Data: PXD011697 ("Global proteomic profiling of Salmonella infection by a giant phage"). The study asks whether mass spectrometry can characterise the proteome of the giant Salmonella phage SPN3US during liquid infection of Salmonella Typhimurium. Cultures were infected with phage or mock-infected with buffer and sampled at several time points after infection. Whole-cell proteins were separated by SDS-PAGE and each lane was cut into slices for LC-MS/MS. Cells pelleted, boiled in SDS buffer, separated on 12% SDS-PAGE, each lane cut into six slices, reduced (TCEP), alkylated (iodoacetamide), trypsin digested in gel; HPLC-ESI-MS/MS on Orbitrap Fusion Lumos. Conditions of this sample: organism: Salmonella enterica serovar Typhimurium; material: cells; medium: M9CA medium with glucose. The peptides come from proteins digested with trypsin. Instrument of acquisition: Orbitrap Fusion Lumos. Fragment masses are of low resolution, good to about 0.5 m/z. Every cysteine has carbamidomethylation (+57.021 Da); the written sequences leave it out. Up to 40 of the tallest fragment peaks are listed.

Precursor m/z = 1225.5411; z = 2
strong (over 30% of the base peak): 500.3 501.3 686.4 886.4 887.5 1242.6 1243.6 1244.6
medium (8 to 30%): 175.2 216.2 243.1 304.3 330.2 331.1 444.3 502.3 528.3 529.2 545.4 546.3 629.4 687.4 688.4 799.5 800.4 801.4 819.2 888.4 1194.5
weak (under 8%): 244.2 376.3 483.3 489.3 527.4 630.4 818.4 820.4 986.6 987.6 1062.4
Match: SNQNTCIN(deam)QM(ox)PCVSLGEPVER, probability 0.50; else SNQNTCINQ(deam)M(ox)PCVSLGEPVER, probability 0.25; else SN(deam)QNTCINQM(ox)PCVSLGEPVER, probability 0.05; else SNQN(deam)TCINQM(ox)PCVSLGEPVER, probability 0.05
The fragments leave the site open.
Ion assignments, taking the likeliest candidate: y1 175.2, y2 304.3, b3 330.2, b4 444.3, y4-17 483.3, y4 500.3, y4 iso1 501.3, b5-18 527.4, b5-17 528.3, b5 545.4, y5 629.4, y6 686.4, y7 799.5, b7 818.4, y8 886.4, y8 iso1 887.5, y11 1242.6